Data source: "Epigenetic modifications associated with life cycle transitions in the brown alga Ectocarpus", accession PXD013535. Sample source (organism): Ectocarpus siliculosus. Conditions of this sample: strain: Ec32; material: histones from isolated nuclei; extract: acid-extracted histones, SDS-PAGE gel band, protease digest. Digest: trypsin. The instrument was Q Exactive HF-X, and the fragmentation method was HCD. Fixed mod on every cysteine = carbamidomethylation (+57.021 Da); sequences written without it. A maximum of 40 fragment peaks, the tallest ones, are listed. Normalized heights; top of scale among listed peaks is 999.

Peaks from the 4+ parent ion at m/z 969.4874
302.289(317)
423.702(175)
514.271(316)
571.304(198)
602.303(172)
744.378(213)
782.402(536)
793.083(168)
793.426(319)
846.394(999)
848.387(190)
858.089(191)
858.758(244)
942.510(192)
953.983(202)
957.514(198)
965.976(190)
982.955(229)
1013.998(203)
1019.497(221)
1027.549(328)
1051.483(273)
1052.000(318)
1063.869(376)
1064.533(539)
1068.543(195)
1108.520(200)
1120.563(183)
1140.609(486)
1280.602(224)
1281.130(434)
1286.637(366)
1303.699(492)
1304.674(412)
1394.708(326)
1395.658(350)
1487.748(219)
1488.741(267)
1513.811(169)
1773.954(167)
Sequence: ENVVRPANFIYPLFIHEEDFEVEIKPM[Oxidation]PGCLR, probability 90%
PTMs: oxidation on M27; Formula: C177H268N44O50S2; Mass error: -0.4 ppm; Matched intensity: 40%; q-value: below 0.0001
Marked peaks: 602.303 y5; 846.394 y7; 423.702 y7 2+; 982.955 y16 2+; 1051.483 y17 2+; 1286.637 y21 2+; 858.089 y21 3+; 1027.549 b9; 514.271 b9 2+; 1140.609 b10; 1303.699 b11; 1513.811 b13; 1773.954 b15; 1394.708 b23 2+